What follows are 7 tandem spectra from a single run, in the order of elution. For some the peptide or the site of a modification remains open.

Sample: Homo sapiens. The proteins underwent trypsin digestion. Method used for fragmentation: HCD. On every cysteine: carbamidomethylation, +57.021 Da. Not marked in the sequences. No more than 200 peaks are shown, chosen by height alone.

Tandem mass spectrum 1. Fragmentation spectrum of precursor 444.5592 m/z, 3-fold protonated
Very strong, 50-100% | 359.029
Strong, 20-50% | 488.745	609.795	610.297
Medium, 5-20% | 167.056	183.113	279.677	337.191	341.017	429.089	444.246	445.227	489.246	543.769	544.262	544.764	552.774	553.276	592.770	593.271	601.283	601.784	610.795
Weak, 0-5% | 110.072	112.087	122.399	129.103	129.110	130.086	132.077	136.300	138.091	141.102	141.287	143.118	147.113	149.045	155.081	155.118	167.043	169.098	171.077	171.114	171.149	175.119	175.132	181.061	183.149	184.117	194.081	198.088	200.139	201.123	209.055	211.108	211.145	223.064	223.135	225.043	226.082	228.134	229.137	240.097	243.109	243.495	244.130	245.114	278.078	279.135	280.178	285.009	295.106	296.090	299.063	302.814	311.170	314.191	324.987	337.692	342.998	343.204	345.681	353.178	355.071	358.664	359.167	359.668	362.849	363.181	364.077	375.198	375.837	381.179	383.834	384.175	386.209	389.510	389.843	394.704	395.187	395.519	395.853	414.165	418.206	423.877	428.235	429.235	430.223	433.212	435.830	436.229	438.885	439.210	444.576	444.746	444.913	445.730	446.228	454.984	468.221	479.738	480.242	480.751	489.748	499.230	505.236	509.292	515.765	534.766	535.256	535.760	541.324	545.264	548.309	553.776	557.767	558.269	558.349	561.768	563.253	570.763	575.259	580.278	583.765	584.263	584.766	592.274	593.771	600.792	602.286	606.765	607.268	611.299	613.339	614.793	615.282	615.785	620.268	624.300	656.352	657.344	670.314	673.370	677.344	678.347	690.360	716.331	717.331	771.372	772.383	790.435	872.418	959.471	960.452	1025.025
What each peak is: y10^2 (609.80), y8^2 (488.75), y10^2+i (610.30), y9^2 (552.77), y10-NH3^2 (601.28), y4^2 (279.68), y5^2 (337.19), y9^2+i (553.28), y8^2+i (489.25), y10-NH3^2+i (601.78), y9-H2O^2 (543.77), y10^2+2i (610.80), b2 (228.13), y6^2 (394.70), y5^2+i (337.69), b2-NH3 (211.11), y1 (175.12), y9^2+2i (553.78), y4^2+i (280.18), y8^2+2i (489.75), y10-NH3^2+2i (602.29), y5-NH3 (656.35), y3-NH3 (428.24), y10-H2O^2 (600.79), internal NQ (243.11), y4 (558.35), p-NH3^3 (438.89), a2 (200.14), y10^2+3i (611.30), y4-NH3 (541.32), y6-NH3 (771.37), y5 (673.37), y7-NH3 (872.42), y8-H2O^2 (479.74), b10-NH3^2 (570.76), y8-H2O^2+i (480.24), y2-NH3 (314.19), Imm-R-NH3 (112.09), y3^2 (223.14), b2+i (229.14), y3-NH3+i (429.24)
Proposed sequence: LNQSTDDINRR
Match confidence: 99%
Cleavages seen: 8 of 10

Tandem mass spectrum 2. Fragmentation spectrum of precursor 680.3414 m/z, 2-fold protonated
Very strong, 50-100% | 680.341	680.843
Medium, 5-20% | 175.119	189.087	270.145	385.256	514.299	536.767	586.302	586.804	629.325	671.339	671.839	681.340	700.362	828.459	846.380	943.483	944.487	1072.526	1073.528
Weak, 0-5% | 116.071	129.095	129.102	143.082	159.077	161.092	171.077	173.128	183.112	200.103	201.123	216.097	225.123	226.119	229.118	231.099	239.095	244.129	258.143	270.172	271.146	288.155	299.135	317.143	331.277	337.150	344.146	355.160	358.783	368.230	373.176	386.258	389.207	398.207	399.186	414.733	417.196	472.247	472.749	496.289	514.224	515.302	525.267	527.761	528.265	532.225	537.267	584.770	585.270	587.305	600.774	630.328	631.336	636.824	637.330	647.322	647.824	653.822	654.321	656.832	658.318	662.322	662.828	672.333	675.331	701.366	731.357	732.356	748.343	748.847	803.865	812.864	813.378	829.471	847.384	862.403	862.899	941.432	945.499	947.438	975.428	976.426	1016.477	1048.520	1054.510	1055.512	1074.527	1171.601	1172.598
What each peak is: p^2 (680.34), p^2+i (680.84), y4 (514.30), y6 (700.36), y8 (943.48), y10^2 (586.30), y9 (1072.53), p^2+2i (681.34), b3-H2O (270.15), y3 (385.26), y7 (828.46), y10^2+i (586.80), p-H2O^2 (671.34), y5 (629.33), b2 (189.09), y9+i (1073.53), b8 (846.38), y1 (175.12), y9^2 (536.77), y8+i (944.49), p-H2O^2+i (671.84), y8^2 (472.25), y6+i (701.37), y9-H2O^2 (527.76), y11^2 (636.82), y4+i (515.30), y9^2+i (537.27), y10 (1171.60), b2-H2O (171.08), y9-H2O^2+i (528.27), y11^2+i (637.33), internal VED (344.15), internal VE (229.12), y7^2 (414.73), y10+i (1172.60), b7 (731.36), y3-NH3 (368.23), a2 (161.09), b9 (975.43), y9-H2O (1054.51), b5 (532.23), b3 (288.16), internal DK (244.13), b4 (417.20), b8+i (847.38), internal TV (201.12), y5+i (630.33), y10^2+2i (587.31), b11-NH3^2 (584.77), y4-H2O (496.29), internal TV-CO (173.13), y9+2i (1074.53), y8^2+i (472.75), b3-H2O+i (271.15), b9+i (976.43), b4-H2O (399.19), y3+i (386.26), y5+2i (631.34), y9-H2O+i (1055.51), b7+i (732.36), a9 (947.44), internal TV-H2O (183.11), b11-NH3^2+i (585.27)
Proposed sequence: STVEDKADEPIR
Match confidence: 99%
Cleavages seen: 10 of 11

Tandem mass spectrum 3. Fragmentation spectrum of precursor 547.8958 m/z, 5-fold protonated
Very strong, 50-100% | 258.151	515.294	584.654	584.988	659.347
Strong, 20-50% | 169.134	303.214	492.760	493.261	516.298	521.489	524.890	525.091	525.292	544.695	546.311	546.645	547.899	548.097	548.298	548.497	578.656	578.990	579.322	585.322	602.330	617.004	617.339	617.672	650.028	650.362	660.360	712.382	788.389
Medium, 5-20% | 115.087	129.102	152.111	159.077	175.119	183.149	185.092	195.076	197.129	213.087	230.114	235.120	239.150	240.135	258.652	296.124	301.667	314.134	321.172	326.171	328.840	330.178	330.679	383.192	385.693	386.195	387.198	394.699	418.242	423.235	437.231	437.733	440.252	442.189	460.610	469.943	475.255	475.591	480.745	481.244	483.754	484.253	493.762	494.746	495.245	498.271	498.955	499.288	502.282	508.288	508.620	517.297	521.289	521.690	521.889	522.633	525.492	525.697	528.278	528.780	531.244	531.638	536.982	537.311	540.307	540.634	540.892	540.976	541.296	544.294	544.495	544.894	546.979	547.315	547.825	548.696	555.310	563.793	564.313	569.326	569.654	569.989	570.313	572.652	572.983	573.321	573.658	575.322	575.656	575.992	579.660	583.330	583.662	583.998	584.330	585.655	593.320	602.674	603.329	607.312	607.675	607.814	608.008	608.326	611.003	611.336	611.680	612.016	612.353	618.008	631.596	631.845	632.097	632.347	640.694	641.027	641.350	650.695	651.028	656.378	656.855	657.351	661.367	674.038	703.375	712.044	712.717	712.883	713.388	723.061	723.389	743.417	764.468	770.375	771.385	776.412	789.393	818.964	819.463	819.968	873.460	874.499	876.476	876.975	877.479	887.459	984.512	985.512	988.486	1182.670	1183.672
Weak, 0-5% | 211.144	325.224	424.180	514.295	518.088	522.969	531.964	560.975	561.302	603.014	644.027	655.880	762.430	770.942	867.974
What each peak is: y4 (515.29), y6 (659.35), b17^3 (584.65), y4^2 (258.15), b17^3+i (584.99), y9^2 (492.76), b18^3+i (617.34), p^5+2i (548.30), b18^3 (617.00), y7 (788.39), p^5+i (548.10), y25^5+i (525.09), y25^5+2i (525.29), b19^3+i (650.36), y9^2+i (493.26), y14^2 (712.38), internal PV-CO (169.13), b17^3+2i (585.32), y25^5 (524.89), b18^3+2i (617.67), y5 (602.33), y4+i (516.30), p^5 (547.90), y2 (303.21), p-NH3^5+i (544.70), b19^3 (650.03), p^5+3i (548.50), b9^2 (494.75), a2 (185.09), y7+i (789.39), b17^2+i (876.98), p-NH3^5 (544.50), y1-H2O (129.10), b19^3+2i (650.70), y17^3+i (583.66), y6^2 (330.18), internal PV (197.13), y12^2 (607.31), y25^5+3i (525.49), b17^2 (876.48), y4^2+i (258.65), y7-H2O (770.38), y9 (984.51), b17^3+3i (585.66), b2 (213.09), p-H2O^5 (544.29), y7-H2O^2 (385.69), y12^2+i (607.81), y17^3 (583.33), y5^2 (301.67), y14^2+i (712.88), p-NH3^5+2i (544.89), y9-H2O^2 (483.75), y10^2 (528.28), y6-H2O^2 (321.17), y3 (418.24), internal PVE (326.17), y7^2 (394.70), y17^3+2i (584.00), y7-H2O+i (771.39), b17^2+2i (877.48), internal TQ (230.11), b9^2+i (495.25), y9+i (985.51), y8 (887.46), b14^3 (508.29), y9^2+2i (493.76), internal PL-CO (183.15), y2^2 (152.11), b19^3+3i (651.03), b3-H2O (296.12), b3 (314.13), y17^3+3i (584.33), y7-H2O^2+i (386.20), b14^3+i (508.62), b12^2 (656.86), b21^3 (712.04), internal PVEG (383.19), y14^2+2i (713.39), b9 (988.49), y11^2 (563.79), internal SA (159.08), y5+i (603.33), b12^2+i (657.35), y10^2+i (528.78), b4 (442.19), y6^2+i (330.68), y9-H2O^2+i (484.25), b2-H2O (195.08), internal PLSAA (440.25), b18^3+3i (618.01), y4+2i (517.30), y14^3+i (475.59), y14^3 (475.26), internal PH (235.12), internal AAP (240.14), y14-H2O^2 (703.38), y4-NH3 (498.27), y9^3 (328.84), b16^3 (560.98), b4-H2O (424.18), internal PVK (325.22), internal PL (211.14)
Proposed sequence: DPTQKPSPHPVKPLSAAPVEGSPDRK
Match confidence: 99%
Cleavages seen: 17 of 25

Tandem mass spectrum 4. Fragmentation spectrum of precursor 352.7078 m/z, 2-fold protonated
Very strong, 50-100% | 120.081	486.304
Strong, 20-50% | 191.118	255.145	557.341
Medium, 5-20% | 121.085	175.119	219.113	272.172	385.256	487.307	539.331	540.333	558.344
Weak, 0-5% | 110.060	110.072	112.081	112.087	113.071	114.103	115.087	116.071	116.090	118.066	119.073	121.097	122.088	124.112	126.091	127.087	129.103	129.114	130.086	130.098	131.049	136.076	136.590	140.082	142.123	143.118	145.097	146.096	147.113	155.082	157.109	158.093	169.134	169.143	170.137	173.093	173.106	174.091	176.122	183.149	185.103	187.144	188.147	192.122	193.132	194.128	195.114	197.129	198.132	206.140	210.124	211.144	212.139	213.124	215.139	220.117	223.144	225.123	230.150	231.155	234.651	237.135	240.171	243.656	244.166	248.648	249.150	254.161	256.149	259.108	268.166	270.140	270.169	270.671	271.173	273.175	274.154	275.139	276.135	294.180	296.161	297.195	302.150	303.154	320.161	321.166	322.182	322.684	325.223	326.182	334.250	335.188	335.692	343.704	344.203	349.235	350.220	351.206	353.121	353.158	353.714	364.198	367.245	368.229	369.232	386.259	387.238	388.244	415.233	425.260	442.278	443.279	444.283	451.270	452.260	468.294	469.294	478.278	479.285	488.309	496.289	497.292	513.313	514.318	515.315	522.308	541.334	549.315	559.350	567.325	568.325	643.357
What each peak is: Imm-F (120.08), y4 (486.30), y5 (557.34), a2 (191.12), y2-NH3 (255.15), y2 (272.17), y4+i (487.31), y5-H2O (539.33), y5+i (558.34), b2 (219.11), y1 (175.12), y3 (385.26), Imm-F+i (121.09), y5-H2O+i (540.33), internal TL-CO (187.14), y5-H2O^2 (270.17), a2+i (192.12), y2-NH3+i (256.15), y2+i (273.18), y1-NH3 (158.09), y3+i (386.26), internal TL-H2O (197.13), y3-NH3 (368.23), b3-H2O (302.15), internal TL (215.14), b3 (320.16), y4-H2O (468.29), b2+i (220.12), y5+2i (559.35), internal AT (173.09), y5-H2O^2+i (270.67), y2-H2O (254.16), y4+2i (488.31), p-H2O^2 (343.70), Imm-R-NH3 (112.09), p-H2O^2+i (344.20), y4-H2O+i (469.29), y5-H2O+2i (541.33), internal AT-CO (145.10), y1+i (176.12), y1-H2O (157.11), y4-H2O^2 (234.65), y3-NH3+i (369.23), y5-H2O^2+2i (271.17), internal TL-CO+i (188.15), internal LP-CO (183.15), b3-H2O+i (303.15), b4-H2O (415.23), internal LP (211.14), y4^2 (243.66), internal AT-H2O (155.08), b3+i (321.17), y3-H2O (367.25), Imm-R (129.11), internal TL-H2O+i (198.13), Imm-F+2i (122.09)
Proposed sequence: FATLPR
Match confidence: 70%
Next best: FATIPR (confidence 30%)
Mass alone cannot separate the I and L versions.

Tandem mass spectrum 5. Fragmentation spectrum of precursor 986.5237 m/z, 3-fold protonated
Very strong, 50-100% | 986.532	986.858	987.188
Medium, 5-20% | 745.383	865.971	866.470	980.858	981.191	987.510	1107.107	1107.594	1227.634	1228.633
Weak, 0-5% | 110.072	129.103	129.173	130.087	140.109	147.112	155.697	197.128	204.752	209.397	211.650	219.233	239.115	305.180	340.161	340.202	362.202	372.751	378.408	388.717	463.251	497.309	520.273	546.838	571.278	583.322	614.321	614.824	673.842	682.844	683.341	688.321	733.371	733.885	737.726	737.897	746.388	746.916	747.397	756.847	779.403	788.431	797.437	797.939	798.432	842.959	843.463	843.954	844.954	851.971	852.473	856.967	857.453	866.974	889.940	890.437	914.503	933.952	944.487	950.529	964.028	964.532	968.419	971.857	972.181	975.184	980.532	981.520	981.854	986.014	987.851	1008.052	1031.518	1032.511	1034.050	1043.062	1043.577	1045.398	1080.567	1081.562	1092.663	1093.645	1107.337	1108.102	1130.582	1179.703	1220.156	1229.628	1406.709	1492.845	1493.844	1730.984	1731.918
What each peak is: p^3+i (986.86), p^3 (986.53), p^3+2i (987.19), y14 (1227.63), b15^2 (865.97), p-NH3^3 (980.86), b15^2+i (866.47), y9 (745.38), b20^2 (1107.11), y14+i (1228.63), p-NH3^3+i (981.19), p-H2O^3 (980.53), y15^2 (682.84), y12 (1031.52), y14^2 (614.32), y9+i (746.39), b15-H2O^2 (856.97), b17^2+i (964.53), b15-NH3^2 (857.45), b15^2+2i (866.97), b17^2 (964.03), b14^2 (797.44), b9 (1092.66), p-NH3^3+2i (981.52), y19^2+i (890.44), y19^2 (889.94), b10 (1179.70), y16^2 (733.37), y14^2+i (614.82), b13^2 (746.92), Imm-H (110.07), y6 (520.27), b13 (1492.85), p-NH3^3+3i (981.85), y14+2i (1229.63), b14^2+i (797.94), b16^2 (914.50), y15-H2O^2 (673.84), b19-H2O^2 (1034.05), b14-H2O^2 (788.43), y5 (463.25), y15^2+i (683.34), b9^2 (546.84), b13+i (1493.84), y13 (1130.58), y9+2i (747.40), b19^2 (1043.06), y1 (147.11), y11 (944.49), y3 (305.18), y1-H2O (129.10), internal TH (239.12), y4 (362.20), b8^2 (497.31), internal PV (197.13), y1-NH3 (130.09)
Proposed sequence: RKPLLQAWVSPSETHPVSAQPGAGTGSAK
Match confidence: 99%
Cleavages seen: 16 of 28

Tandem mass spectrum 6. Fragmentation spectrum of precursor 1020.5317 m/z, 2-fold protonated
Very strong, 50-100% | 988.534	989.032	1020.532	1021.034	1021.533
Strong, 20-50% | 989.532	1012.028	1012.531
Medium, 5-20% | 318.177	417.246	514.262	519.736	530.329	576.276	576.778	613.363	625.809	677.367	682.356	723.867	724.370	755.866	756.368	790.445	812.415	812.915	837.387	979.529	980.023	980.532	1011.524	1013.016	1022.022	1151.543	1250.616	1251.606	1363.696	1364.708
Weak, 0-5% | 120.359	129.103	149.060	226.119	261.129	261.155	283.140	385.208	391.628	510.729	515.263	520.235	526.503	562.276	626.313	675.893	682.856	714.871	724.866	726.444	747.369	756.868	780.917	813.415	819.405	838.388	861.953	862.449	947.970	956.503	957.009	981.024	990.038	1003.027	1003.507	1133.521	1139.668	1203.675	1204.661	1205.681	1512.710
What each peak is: p^2+i (1021.03), p^2 (1020.53), p-CH4SO^2+i (989.03), p-CH4SO^2 (988.53), p^2+2i (1021.53), p-CH4SO^2+2i (989.53), p-NH3^2 (1012.03), p-NH3^2+i (1012.53), y3 (318.18), p-H2O^2 (1011.52), b7 (837.39), b13^2 (755.87), b11^2 (625.81), b10^2 (576.28), b13^2+i (756.37), b12^2 (682.36), b11 (1250.62), b12 (1363.70), y15-NH3^2 (812.92), y4 (417.25), b9^2 (519.74), b10 (1151.54), b4 (514.26), b12+i (1364.71), y5 (530.33), y6 (677.37), y7 (790.45), y6-CH4SO (613.36), b14^2 (812.42), b10^2+i (576.78), b13^2+2i (756.87), p-CH4SO^2+3i (990.04), b11^2+i (626.31), b7+i (838.39), y1-H2O (129.10), y2 (261.16), y11 (1203.68), b9-H2O^2 (510.73), b10-H2O (1133.52), b9^2+i (520.24), y15-NH3^2+i (813.42), b12^2+i (682.86), b15^2 (861.95), b4+i (515.26), internal IM[+15.9949] (261.13)
Proposed sequence: ELRDHADSNIVIM[+15.9949]LVGNK
Match confidence: 99%
Cleavages seen: 10 of 17

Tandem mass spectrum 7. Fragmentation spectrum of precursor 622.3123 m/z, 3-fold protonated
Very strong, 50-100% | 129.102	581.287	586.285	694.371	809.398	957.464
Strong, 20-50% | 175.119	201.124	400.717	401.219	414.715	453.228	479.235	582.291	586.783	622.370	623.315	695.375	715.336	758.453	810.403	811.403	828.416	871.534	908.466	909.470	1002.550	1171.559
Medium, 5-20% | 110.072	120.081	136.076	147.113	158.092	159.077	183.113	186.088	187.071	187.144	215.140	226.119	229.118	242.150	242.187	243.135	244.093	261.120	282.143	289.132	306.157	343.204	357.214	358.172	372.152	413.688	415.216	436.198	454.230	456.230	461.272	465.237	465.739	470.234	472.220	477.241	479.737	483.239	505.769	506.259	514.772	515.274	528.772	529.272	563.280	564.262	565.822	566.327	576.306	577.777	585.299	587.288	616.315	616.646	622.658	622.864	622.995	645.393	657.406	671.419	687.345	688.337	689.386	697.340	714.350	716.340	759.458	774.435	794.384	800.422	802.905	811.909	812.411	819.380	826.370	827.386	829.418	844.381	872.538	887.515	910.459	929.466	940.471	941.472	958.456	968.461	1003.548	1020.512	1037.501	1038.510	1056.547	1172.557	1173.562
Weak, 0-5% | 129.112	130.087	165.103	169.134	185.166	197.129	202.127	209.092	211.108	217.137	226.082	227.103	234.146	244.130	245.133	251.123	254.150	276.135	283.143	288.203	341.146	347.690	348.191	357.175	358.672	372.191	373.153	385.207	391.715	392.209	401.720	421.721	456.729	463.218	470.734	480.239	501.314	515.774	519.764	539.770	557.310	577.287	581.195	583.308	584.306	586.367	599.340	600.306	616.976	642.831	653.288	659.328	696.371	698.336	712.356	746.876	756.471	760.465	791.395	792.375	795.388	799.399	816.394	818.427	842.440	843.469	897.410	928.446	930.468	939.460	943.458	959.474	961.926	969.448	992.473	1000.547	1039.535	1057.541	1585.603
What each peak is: y6 (809.40), y4 (581.29), y5 (694.37), b8 (957.46), y6+i (810.40), y3 (453.23), y7 (908.47), b8^2 (479.24), y6+2i (811.40), b6 (715.34), y1 (175.12), internal EV-CO (201.12), b10 (1171.56), y5+i (695.38), y7+i (909.47), b7 (828.42), y4+i (582.29), b7^2 (414.72), b9^2 (528.77), b10+i (1172.56), y8 (1037.50), Imm-F (120.08), b8^2+i (479.74), y4-NH3 (564.26), internal GE (187.07), b6^2 (358.17), y3+i (454.23), b8-H2O^2 (470.23), b6+i (716.34), y8+i (1038.51), b9^2+i (529.27), b7+i (829.42), y2 (306.16), internal EV (229.12), a8 (929.47), y6+3i (812.41), a7 (800.42), internal GE-CO (159.08), p-H2O^3+i (616.65), y4-H2O (563.28), b7^2+i (415.22), internal EI-CO (215.14), p-H2O^3 (616.32), y2-NH3 (289.13), b2-H2O (226.12), a6 (687.35), y1-NH3 (158.09), internal EI (243.14), y3-NH3 (436.20), internal IQ (242.15), b10+2i (1173.56), internal EV-H2O (211.11), internal DIQ (357.18), y12^2 (746.88), b9-H2O^2 (519.76), y6-NH3 (792.38), p-H2O^3+2i (616.98), a8+i (930.47), y5^2 (347.69), internal QF (276.14), b2 (244.13), b11^2 (642.83), b8^2+2i (480.24), b8-H2O^2+i (470.73), y6-H2O (791.40), b8-H2O (939.46), b2-NH3 (227.10), internal EV-CO+i (202.13), b6^2+i (358.67)
Proposed sequence: DKERGEIEVDIQFMR
Match confidence: 98%
Cleavages seen: 11 of 14